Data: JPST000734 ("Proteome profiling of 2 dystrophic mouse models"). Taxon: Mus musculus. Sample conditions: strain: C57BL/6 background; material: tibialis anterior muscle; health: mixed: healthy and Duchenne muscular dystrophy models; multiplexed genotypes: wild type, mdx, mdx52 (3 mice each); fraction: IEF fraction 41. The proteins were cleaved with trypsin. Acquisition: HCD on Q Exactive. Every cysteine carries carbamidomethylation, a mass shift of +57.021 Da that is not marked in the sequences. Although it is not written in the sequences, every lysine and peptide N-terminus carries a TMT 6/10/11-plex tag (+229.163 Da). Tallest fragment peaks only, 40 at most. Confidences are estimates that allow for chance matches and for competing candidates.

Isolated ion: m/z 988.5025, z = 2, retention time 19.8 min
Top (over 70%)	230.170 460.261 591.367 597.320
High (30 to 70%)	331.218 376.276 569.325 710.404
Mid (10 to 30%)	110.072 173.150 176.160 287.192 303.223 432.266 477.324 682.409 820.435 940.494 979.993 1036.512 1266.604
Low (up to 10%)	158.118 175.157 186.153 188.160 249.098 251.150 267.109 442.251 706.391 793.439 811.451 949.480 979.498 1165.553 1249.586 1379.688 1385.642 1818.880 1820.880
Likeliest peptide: TEHLTESENDNTK
Est. probability: 0.99
Formula: C76[13C]8H136N20[15N]2O32
Cleavages seen: 12 of 12
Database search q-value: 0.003
Protein: PDZ and LIM domain protein 5 (Pdlim5, Q8CI51)
Neutral mass: 1974.990 Da
Peak labels:
  110.07 immonium H
  230.17 tag ion
  249.10 int EH-H2O
  251.15 int HL
  267.11 int EH
  303.22 a1
  331.22 b1
  376.28 y1
  432.27 a2
  442.25 b2-H2O
  460.26 b2
  477.32 y2
  569.33 a3
  591.37 y3
  597.32 b3
  682.41 a4
  706.39 y4
  710.40 b4
  793.44 b5-H2O
  811.45 b5
  820.44 y5
  940.49 b6
  949.48 y6
  979.50 precursor-H2O^2
  979.99 precursor-NH3^2
  1036.51 y7
  1165.55 y8
  1249.59 y9-NH3
  1266.60 y9
  1379.69 y10
  1385.64 b10